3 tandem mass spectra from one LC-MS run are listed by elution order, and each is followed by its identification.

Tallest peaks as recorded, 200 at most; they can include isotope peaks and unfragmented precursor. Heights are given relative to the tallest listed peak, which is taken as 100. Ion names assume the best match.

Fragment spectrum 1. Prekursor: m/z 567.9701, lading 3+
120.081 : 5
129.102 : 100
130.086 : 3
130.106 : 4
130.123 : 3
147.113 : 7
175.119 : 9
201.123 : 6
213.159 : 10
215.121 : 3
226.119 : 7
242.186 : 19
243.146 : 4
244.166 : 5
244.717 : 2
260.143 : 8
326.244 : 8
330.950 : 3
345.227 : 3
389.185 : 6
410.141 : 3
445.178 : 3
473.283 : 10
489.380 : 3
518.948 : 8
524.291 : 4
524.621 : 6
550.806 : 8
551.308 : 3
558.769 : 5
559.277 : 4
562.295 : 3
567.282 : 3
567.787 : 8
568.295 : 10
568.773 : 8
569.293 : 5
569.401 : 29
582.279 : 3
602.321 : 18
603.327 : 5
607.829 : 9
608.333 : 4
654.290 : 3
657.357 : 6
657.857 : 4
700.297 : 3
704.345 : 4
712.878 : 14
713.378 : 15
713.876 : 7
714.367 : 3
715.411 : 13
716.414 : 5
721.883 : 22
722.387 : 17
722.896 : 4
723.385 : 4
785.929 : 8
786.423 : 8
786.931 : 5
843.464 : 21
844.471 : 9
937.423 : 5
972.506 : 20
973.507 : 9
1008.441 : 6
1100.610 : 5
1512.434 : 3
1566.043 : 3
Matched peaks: 175.119 = y_1 | 243.146 = int. NK | 260.143 = b_2 | 345.227 = y_3 | 389.185 = b_3 | 473.283 = y_4 | 524.291 = y_13^3 | 524.621 = y_13^3 M+1 | 550.806 = y_9^2 | 551.308 = y_9^2 M+1 | 562.295 = p-NH3^3 | 602.321 = y_5 | 603.327 = y_5 M+1 | 607.829 = y_10^2 | 608.333 = y_10^2 M+1 | 657.357 = y_11^2 | 657.857 = y_11^2 M+1 | 712.878 = y_12-H2O^2 | 713.378 = y_12-H2O^2 M+1 | 713.876 = y_12-H2O^2 M+2 | 715.411 = y_6 | 716.414 = y_6 M+1 | 721.883 = y_12^2 | 722.387 = y_12^2 M+1 | 785.929 = y_13^2 | 843.464 = y_7 | 844.471 = y_7 M+1 | 972.506 = y_8 | 973.507 = y_8 M+1 | 1100.610 = y_9
Proposed peptides:
  MKEVNKEQIEQAVR	99%
PTMs: none
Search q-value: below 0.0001
Protein match: GTP cyclohydrolase 1 (folE, A0ABM5LY39)
Order not shown by the fragments: A12-V13

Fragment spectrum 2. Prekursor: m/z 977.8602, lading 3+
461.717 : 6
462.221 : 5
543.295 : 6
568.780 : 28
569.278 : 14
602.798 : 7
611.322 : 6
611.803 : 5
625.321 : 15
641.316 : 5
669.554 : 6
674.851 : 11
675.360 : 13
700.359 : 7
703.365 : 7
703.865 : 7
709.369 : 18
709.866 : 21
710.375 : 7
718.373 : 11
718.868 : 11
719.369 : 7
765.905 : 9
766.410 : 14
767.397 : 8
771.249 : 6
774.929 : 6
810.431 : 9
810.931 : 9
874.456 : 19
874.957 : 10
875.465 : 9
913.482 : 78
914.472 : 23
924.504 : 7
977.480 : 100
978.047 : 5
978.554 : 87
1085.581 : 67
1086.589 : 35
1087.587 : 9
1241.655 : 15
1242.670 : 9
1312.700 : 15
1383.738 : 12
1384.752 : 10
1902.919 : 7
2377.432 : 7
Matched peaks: 543.295 = y_10^2 | 568.780 = b_10^2 | 569.278 = b_10^2 M+1 | 625.321 = b_11^2 | 674.851 = b_12^2 | 709.369 = b_13-H2O^2 | 709.866 = b_13-NH3^2 | 718.373 = b_13^2 | 765.905 = b_14-H2O^2 | 766.410 = b_14-NH3^2 | 774.929 = b_14^2 | 810.431 = b_15^2 | 810.931 = b_15^2 M+1 | 874.456 = b_17^2 | 874.957 = b_17^2 M+1 | 875.465 = b_17^2 M+2 | 1085.581 = y_10 | 1086.589 = y_10 M+1 | 1087.587 = y_10 M+2 | 1241.655 = y_12 | 1312.700 = y_13 | 1383.738 = y_14 | 1384.752 = y_14 M+1
Proposed peptides:
  LTPHINHDAHIVSIAAGVPVAELQAETK	90%
PTMs: none
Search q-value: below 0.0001
Protein match: Pyrroline-5-carboxylate reductase (BATR1942_04140, A0ABN3ZAI9)
Order not shown by the fragments: L1-H10, P19-K28

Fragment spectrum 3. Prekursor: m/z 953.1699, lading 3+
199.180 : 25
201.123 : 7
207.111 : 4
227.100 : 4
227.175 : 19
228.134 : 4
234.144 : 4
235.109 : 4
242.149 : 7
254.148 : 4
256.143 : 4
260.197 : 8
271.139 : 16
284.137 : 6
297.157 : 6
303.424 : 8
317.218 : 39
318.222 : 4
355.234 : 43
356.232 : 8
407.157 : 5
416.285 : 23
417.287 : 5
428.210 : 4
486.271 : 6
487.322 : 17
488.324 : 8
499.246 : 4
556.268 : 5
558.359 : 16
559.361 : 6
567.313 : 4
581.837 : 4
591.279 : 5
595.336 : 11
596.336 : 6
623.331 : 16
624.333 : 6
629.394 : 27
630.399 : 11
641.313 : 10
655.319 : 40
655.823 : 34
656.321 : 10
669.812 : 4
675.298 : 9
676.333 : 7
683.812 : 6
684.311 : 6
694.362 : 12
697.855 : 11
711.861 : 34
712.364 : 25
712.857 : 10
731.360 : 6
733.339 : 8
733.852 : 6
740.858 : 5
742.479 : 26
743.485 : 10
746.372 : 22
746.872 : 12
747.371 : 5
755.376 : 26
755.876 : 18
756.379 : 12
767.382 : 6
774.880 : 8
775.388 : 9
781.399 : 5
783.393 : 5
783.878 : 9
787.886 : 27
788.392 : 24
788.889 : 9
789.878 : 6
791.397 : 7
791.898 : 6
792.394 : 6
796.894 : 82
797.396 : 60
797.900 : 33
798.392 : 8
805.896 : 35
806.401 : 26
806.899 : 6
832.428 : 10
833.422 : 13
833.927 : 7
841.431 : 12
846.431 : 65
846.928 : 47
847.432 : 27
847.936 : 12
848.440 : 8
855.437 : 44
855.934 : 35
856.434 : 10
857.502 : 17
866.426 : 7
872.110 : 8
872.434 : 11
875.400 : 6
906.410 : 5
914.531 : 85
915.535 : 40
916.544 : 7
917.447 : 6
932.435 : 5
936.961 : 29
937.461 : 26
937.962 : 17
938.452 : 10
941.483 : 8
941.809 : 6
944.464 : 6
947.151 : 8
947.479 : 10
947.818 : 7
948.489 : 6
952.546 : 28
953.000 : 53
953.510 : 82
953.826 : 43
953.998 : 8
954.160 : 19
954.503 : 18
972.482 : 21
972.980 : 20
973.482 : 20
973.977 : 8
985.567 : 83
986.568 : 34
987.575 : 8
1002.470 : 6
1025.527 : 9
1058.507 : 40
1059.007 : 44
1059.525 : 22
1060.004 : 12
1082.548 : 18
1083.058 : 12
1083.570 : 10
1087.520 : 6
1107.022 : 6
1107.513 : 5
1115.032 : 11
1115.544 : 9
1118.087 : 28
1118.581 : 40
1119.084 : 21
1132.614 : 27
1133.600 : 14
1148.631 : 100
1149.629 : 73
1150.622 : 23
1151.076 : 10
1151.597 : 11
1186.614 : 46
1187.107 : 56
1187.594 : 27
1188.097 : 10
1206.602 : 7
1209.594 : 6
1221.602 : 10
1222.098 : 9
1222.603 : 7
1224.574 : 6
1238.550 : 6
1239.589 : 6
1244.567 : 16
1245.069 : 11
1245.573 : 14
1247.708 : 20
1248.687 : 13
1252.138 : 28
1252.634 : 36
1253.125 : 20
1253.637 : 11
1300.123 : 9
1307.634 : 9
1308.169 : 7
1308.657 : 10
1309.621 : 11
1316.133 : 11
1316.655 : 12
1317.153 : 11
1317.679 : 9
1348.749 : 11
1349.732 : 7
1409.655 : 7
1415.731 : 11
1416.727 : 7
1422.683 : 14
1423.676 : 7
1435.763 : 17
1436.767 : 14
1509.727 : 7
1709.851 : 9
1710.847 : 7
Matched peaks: 199.180 = a_2 | 201.123 = int. IS | 207.111 = int. YA-CO | 227.175 = b_2 | 228.134 = int. AVG | 235.109 = int. YA | 242.149 = int. LQ | 260.197 = y_2 | 317.218 = y_3 | 318.222 = y_3 M+1 | 355.234 = b_3 | 407.157 = int. YAGD | 416.285 = y_4 | 417.287 = y_4 M+1 | 486.271 = b_4 | 487.322 = y_5 | 488.324 = y_5 M+1 | 558.359 = y_6 | 559.361 = y_6 M+1 | 595.336 = a_5 | 596.336 = a_5 M+1 | 623.331 = b_5 | 624.333 = b_5 M+1 | 629.394 = y_7 | 630.399 = y_7 M+1 | 655.319 = b_11^2 | 655.823 = b_11^2 M+1 | 656.321 = b_11^2 M+2 | 694.362 = b_6 | 711.861 = b_12^2 | 712.364 = b_12^2 M+1 | 742.479 = y_8 | 743.485 = y_8 M+1 | 746.372 = b_13-H2O^2 | 746.872 = b_13-H2O^2 M+1 | 747.371 = b_13-H2O^2 M+2 | 755.376 = b_13^2 | 755.876 = b_13^2 M+1 | 756.379 = b_13^2 M+2 | 791.397 = b_7-NH3 | 792.394 = b_7-NH3 M+1 | 796.894 = b_14-H2O^2 | 797.396 = b_14-H2O^2 M+1 | 797.900 = b_14-H2O^2 M+2 | 805.896 = b_14^2 | 806.401 = b_14^2 M+1 | 806.899 = b_14^2 M+2 | 846.431 = b_15-H2O^2 | 846.928 = b_15-H2O^2 M+1 | 847.432 = b_15-H2O^2 M+2 | 847.936 = b_15-H2O^2 M+3 | 855.437 = b_15^2 | 855.934 = b_15^2 M+1 | 856.434 = b_15^2 M+2 | 857.502 = y_9 | 914.531 = y_10 | 915.535 = y_10 M+1 | 916.544 = y_10 M+2 | 936.961 = b_16^2 | 937.461 = b_16^2 M+1 | 937.962 = b_16^2 M+2 | 947.151 = p-H2O^3 | 947.479 = p-H2O^3 M+1 | 947.818 = p-H2O^3 M+2 | 972.482 = b_17^2 | 972.980 = b_17^2 M+1 | 973.482 = b_17^2 M+2 | 973.977 = b_17^2 M+3 | 985.567 = y_11 | 986.568 = y_11 M+1 | 987.575 = y_11 M+2 | 1025.527 = y_20^2 | 1058.507 = b_19^2 | 1059.007 = b_19^2 M+1 | 1082.548 = y_21^2 | 1083.058 = y_21^2 M+1 | 1115.032 = b_20^2 | 1118.087 = y_22^2 | 1118.581 = y_22^2 M+1 | 1119.084 = y_22^2 M+2 | 1148.631 = y_12 | 1149.629 = y_12 M+1 | 1186.614 = y_23^2 | 1187.107 = y_23^2 M+1 | 1221.602 = b_23^2 | 1222.098 = b_23^2 M+1 | 1222.603 = b_23^2 M+2 | 1247.708 = y_13 | 1252.138 = y_24^2 | 1252.634 = y_24^2 M+1 | 1253.125 = y_24^2 M+2 | 1253.637 = y_24^2 M+3 | 1307.634 = y_25-NH3^2 | 1309.621 = b_11 | 1316.133 = y_25^2 | 1348.749 = y_14 | 1422.683 = b_12 | 1423.676 = b_12 M+1 | 1435.763 = y_15 | 1436.767 = y_15 M+1 | 1509.727 = b_13 | 1709.851 = b_15 | 1710.847 = b_15 M+1
Proposed peptides:
  ILQMHANSREEISTVYAGDIAAAVGLK	99%
PTMs: none
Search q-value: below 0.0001
Protein match: Elongation factor G (fusA, A0ABN3ZF15)
Order not shown by the fragments: S8-E11, L26-K27

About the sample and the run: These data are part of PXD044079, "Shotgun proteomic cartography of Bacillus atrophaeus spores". Biological source: Bacillus atrophaeus ATCC 9372. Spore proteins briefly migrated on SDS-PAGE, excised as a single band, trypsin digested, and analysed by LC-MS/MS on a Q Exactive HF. Recorded for this sample: strain: ATCC 9372; material: spores; extract: SDS-PAGE single band, trypsin digest. The peptides result from digestion with trypsin. The instrument in this experiment was Q Exactive HF.